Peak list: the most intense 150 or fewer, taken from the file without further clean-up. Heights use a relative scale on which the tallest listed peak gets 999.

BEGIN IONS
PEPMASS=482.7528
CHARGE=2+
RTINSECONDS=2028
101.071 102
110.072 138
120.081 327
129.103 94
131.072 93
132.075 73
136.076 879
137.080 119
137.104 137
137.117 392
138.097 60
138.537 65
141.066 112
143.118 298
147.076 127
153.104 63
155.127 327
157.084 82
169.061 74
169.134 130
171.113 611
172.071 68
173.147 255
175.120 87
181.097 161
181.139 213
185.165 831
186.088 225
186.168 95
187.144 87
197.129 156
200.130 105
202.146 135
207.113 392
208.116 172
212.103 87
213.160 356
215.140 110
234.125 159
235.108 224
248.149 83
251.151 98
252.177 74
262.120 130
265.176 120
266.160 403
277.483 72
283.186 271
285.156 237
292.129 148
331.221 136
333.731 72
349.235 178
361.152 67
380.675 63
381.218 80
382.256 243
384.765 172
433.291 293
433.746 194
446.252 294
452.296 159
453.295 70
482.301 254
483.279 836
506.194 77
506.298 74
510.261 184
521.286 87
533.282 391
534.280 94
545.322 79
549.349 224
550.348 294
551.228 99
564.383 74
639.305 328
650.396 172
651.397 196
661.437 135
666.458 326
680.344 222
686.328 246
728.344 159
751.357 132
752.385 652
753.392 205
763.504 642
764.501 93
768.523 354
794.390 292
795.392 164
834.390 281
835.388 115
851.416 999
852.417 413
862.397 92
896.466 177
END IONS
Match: LGNFSYQK[Label:13C(6)15N(2)]
Confidence in the match: very strong
Lower-ranked matches: none
Modified residues: a heavy SILAC label on K8; Error: +0.5 ppm; Matched intensity: 35%; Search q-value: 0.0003; Protein match: Pseudouridylate synthase 7 homolog (PUS7, Q96PZ0); Location: 325-332; Measured neutral mass: 963.491 Da; Residues the ladder does not order: none
Ions assigned:
m/z 101.071: Q immonium
m/z 120.081: F immonium
m/z 136.076: Y immonium
m/z 137.080: Y immonium 13C
m/z 137.117: y1-H2O
m/z 143.118: a2
m/z 153.104: b2-H2O
m/z 155.127: y1
m/z 171.113: b2
m/z 265.176: y2-H2O
m/z 266.160: y2-NH3
m/z 283.186: y2
m/z 285.156: b3
m/z 446.252: y3
m/z 533.282: y4
m/z 680.344: y5
m/z 794.390: y6
m/z 795.392: y6 13C
m/z 834.390: y7-NH3
m/z 835.388: y7-NH3 13C
m/z 851.416: y7
m/z 852.417: y7 13C

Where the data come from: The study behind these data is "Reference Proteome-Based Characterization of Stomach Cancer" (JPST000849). organism=Homo sapiens. Conditions of this sample: strain: MKN-74; material: cells; health: stomach cancer; fraction: fraction 7. The proteins had been digested by trypsin. Instrument: Q Exactive, HCD.